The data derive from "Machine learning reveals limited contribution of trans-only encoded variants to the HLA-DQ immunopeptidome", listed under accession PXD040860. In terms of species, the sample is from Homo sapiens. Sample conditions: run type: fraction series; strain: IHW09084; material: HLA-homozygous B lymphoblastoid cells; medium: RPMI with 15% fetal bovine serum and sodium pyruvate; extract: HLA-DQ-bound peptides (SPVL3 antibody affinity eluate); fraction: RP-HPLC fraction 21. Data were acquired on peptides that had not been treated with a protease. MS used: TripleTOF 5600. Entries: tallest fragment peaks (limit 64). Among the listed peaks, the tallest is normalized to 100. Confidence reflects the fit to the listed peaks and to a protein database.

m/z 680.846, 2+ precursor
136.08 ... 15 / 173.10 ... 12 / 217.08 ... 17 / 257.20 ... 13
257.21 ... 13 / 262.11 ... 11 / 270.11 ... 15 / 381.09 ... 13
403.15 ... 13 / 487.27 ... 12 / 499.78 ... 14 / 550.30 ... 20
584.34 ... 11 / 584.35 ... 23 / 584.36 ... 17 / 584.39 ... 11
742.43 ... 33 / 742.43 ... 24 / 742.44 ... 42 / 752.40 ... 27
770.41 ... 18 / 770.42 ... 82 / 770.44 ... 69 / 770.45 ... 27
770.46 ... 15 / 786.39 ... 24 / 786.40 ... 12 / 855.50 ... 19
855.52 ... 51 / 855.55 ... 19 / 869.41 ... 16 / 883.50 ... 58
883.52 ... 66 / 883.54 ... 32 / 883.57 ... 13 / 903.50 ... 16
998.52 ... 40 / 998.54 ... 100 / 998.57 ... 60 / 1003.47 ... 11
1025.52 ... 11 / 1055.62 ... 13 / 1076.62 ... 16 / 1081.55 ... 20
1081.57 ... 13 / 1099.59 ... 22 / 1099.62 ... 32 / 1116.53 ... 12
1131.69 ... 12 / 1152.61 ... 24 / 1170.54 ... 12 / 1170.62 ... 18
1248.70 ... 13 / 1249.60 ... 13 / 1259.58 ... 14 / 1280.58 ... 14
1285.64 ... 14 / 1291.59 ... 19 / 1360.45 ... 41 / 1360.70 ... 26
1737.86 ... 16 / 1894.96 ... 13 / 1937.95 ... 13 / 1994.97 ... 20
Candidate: VLRGASWIDTADG
Est. probability: 99%
Also possible: none
Mods: none; Monoisotopic mass: 1359.6783 Da; Explained intensity: 31%; Backbone bonds with an ion: 7 of 12; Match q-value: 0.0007; Protein match: Inactive C-alpha-formylglycine-generating enzyme 2 (SUMF2, Q8NBJ7); Location: 251-263; Measured neutral mass: 1359.677 Da
Explained peaks:
| m/z | ion |
|---|---|
| 499.78 | b9++ |
| 550.30 | b10++ |
| 584.35 | b6+ |
| 742.43 | a7+ |
| 770.42 | b7+ |
| 855.52 | a8+ |
| 883.52 | b8+ |
| 998.54 | b9+ |
| 1081.57 | b10-H2O+ |
| 1099.59 | b10+ |
| 1152.61 | b11-H2O+ |
| 1170.62 | b11+ |
| 1285.64 | b12+ |